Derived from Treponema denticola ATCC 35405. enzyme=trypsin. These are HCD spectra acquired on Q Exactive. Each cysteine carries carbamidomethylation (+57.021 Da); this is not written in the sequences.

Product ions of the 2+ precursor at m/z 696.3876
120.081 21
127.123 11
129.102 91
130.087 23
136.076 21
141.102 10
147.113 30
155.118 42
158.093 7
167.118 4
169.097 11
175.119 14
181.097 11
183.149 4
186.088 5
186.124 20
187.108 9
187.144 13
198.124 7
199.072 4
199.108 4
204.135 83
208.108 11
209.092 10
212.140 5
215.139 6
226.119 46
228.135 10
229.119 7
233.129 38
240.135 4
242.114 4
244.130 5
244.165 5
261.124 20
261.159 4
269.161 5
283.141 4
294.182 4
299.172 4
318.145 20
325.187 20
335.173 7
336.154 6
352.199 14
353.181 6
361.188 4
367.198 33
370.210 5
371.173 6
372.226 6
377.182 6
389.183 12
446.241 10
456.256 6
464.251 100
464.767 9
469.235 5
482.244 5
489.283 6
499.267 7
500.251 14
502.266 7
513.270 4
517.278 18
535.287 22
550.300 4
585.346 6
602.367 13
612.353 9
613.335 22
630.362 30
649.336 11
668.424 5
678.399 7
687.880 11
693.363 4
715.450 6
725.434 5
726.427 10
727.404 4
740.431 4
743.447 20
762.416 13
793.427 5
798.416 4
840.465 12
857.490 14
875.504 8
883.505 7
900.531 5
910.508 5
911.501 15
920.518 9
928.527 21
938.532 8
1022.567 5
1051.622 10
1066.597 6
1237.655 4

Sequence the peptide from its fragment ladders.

The precursor sits at m/z 696.3876 with charge 2+, so the neutral mass is 1390.761 Da.

y ladder, starting at 19.018 for water plus a proton, read from the C-terminus:
y1 147.113: +128.095 = K
y2 204.135: +57.022 = G
y3 367.198: +163.063 = Y
y4 464.251: +97.053 = P
y5 535.287: +71.036 = A
y6 649.336: +114.049 = N
y7 762.416: +113.080 = L/I
y8 875.504: +113.088 = L/I
y9 1022.567: +147.063 = F
y 1237.655: +215.088 = a mass that would fit N + T, or Q + S
Remaining mass between the last y ion and MH+: 154.11 = K with the terminal +26.02

Take a proton (1.007) as the start and read the b series from the N-terminus:
b1 155.118: +154.111 = K with the terminal +26.02
b2 212.140: +57.022 = G
b3 269.161: +57.021 = G
b4 370.210: +101.049 = T
b5 517.278: +147.068 = F
b6 630.362: +113.084 = L/I
b7 743.447: +113.085 = L/I
b8 857.490: +114.043 = N
b9 928.527: +71.037 = A

Peptide matched to the spectrum: [+26.0157]-KGGTFLLNAPYGK, computed mass 1390.761 Da. Telling L from I takes more than these masses.

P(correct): 90%
Fragment annotation:
y1: 147.113
y2: 204.135
y3: 367.198
y4: 464.251
y5: 535.287
y6: 649.336
y7: 762.416
y8: 875.504
y9: 1022.567
y12: 1237.655
b1: 155.118
b2: 212.140
b3: 269.161
b4: 370.210
b5: 517.278
b6: 630.362
b7: 743.447
b7^2: 372.226
b8: 857.490
b9: 928.527
b9^2: 464.767
y1-18: 129.102
y1-17: 130.087
y2-18: 186.124
y2-17: 187.108
y4-18: 446.241
b4-18: 352.199
b4-17: 353.181
b5-18: 499.267
b5-17: 500.251
b6-18: 612.353
b6-17: 613.335
b7-18: 725.434
b8-17: 840.465
b9-18: 910.508
b9-17: 911.501
b9-17^2: 456.256
a1: 127.123
a5: 489.283
a6: 602.367
a7: 715.450
a9: 900.531
precursor-17^2: 687.880
int AP-28: 141.102
int NA-28: 158.093
int AP: 169.097
int NA: 186.088
int LN: 228.135
int PY-28: 233.129
int PY: 261.124
int FL: 261.159
int NAP: 283.141
int LNA: 299.172
int PYG: 318.145
int APYG: 389.183
imm. F: 120.081
imm. Y: 136.076